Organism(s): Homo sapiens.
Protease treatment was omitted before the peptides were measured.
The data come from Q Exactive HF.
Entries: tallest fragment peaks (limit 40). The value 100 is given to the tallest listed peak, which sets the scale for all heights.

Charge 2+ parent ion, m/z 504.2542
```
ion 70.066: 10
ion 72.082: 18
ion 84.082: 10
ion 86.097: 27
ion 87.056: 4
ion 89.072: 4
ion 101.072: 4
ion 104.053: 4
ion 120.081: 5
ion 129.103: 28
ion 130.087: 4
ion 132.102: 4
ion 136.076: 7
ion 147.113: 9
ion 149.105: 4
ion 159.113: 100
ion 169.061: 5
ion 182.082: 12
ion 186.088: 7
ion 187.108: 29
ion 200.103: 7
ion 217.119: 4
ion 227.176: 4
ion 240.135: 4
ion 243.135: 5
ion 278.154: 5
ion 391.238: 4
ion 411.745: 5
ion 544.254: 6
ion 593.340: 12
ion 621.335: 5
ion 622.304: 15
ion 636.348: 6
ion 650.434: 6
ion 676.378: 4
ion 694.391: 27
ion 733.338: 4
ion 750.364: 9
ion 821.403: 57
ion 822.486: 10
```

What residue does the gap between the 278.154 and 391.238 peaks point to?
A gap of 113.084 fits leucine or isoleucine (L/I), residue mass 113.084.

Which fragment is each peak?
159.113 a2, 821.403 y7, 187.108 b2, 129.103 y1-H2O, 86.097 immonium L/I, 72.082 immonium V, 622.304 y5, 84.082 immonium K-NH3, 147.113 y1, 750.364 y6, 200.103 internal AQ, 278.154 y2, 104.053 immonium M, 130.087 y1-NH3, 733.338 y6-NH3, 240.135 b3-H2O, 391.238 y3, 101.072 immonium Q

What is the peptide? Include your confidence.
SVAQCQLMK 99%

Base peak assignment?
That's a2 at m/z 159.113, in other words the first 2 residues (SV), charge 1+, minus CO.

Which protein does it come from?
RAC-alpha serine/threonine-protein kinase (AKT1, P31749), residues 56 to 64.